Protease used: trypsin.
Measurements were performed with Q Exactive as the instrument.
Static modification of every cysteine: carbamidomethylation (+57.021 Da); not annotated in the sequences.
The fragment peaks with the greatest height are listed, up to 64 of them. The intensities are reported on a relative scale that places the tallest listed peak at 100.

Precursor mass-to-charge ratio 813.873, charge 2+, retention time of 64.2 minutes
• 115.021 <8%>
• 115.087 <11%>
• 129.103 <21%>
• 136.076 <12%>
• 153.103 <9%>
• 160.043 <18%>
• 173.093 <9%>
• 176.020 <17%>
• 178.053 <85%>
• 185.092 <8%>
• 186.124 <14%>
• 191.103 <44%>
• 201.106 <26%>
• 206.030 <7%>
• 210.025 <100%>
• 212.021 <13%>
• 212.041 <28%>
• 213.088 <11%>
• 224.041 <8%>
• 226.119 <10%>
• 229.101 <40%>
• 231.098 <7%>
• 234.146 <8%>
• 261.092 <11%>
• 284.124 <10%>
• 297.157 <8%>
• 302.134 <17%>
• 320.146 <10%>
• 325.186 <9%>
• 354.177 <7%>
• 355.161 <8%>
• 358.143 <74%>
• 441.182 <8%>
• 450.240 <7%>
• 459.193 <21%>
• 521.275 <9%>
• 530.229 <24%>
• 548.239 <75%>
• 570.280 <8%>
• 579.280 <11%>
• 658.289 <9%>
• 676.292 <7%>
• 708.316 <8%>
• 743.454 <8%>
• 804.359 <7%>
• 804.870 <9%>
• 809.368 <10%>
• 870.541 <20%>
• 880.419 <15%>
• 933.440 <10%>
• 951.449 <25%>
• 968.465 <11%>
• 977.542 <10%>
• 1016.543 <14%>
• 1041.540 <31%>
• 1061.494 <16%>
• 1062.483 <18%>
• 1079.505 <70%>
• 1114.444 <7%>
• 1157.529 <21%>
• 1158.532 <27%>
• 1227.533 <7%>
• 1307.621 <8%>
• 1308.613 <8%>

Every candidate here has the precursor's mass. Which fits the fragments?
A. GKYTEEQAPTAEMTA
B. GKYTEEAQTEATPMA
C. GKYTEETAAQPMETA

Choose C, GKYTEETAAQPMETA.

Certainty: 99%
Identified fragments:
* 136.076 = imm(Y)
* 173.093 = y2-H2O
* 186.124 = b2
* 191.103 = y2
* 297.157 = internal AQP
* 302.134 = y3-H2O
* 320.146 = y3
* 358.143 = internal PME
* 450.240 = b4
* 459.193 = internal PMET
* 530.229 = y5-H2O
* 548.239 = y5
* 579.280 = b5
* 658.289 = y6-H2O
* 676.292 = y6
* 708.316 = b6
* 804.870 = prec-H2O²⁺
* 809.368 = b7
* 880.419 = b8
* 933.440 = b9-H2O
* 951.449 = b9
* 1061.494 = b10-H2O
* 1062.483 = b10-NH3
* 1079.505 = b10
* 1158.532 = b11-H2O